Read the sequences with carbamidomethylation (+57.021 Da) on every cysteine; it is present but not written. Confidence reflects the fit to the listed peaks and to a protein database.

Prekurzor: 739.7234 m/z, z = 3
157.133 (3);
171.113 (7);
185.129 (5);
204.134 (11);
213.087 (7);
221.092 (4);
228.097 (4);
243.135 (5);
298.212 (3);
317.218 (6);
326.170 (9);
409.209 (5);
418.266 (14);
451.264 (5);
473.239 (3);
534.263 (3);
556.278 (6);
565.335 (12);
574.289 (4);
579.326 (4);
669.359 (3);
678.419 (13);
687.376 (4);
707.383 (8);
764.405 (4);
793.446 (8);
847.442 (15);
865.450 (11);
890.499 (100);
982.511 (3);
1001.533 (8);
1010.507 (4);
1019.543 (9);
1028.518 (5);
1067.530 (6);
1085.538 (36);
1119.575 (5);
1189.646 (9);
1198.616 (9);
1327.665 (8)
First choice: LSLHGAQGTYGLEPDLFTLGK
Estimated confidence: near certain
Modifications: none | Chemical formula: C101H157N25O31 | Theoretical neutral mass: 2216.1477 Da | Precursor error: +0.3 ppm | Matched intensity: 90% | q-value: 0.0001 | Measured neutral mass: 2216.148 Da | Residues whose order the peaks leave open: L1-H4, G5-A6, G20-K21
Assignments:
157.133 (3) [?];
171.113 (7) [int(GL)];
185.129 (5) [?];
204.134 (11) [y2];
213.087 (7) [int(PD)];
221.092 (4) [int(YG)];
228.097 (4) [?];
243.135 (5) [int(LE)];
298.212 (3) [?];
317.218 (6) [y3];
326.170 (9) [int(PDL)];
409.209 (5) [?];
418.266 (14) [y4];
451.264 (5) [b4];
473.239 (3) [int(PDLF)];
534.263 (3) [b11-H2O(2+)];
556.278 (6) [?];
565.335 (12) [y5];
574.289 (4) [int(PDLFT)];
579.326 (4) [b6];
669.359 (3) [?];
678.419 (13) [y6];
687.376 (4) [int(PDLFTL)];
707.383 (8) [b7];
764.405 (4) [b8];
793.446 (8) [y7];
847.442 (15) [b9-H2O];
865.450 (11) [b9];
890.499 (100) [y8];
982.511 (3) [?];
1001.533 (8) [y9-H2O];
1010.507 (4) [b10-H2O];
1019.543 (9) [y9];
1028.518 (5) [b10];
1067.530 (6) [b11-H2O];
1085.538 (36) [b11];
1119.575 (5) [?];
1189.646 (9) [y11];
1198.616 (9) [b12];
1327.665 (8) [b13]

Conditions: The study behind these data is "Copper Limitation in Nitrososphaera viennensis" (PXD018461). Taxon: Nitrososphaera viennensis EN76. Biomass filtered, bead-beating lysis, TRIzol protein extraction, methanol/acetone wash, in-solution Lys-C/trypsin digestion, desalting; 0.5 µg peptides on EASY-Spray C18, label-free DDA HCD on Q Exactive Plus. The digestion used trypsin. Analysis was carried out on Q Exactive Plus. Fragment peaks have been charge-reduced to 1+ wherever their charge could be determined.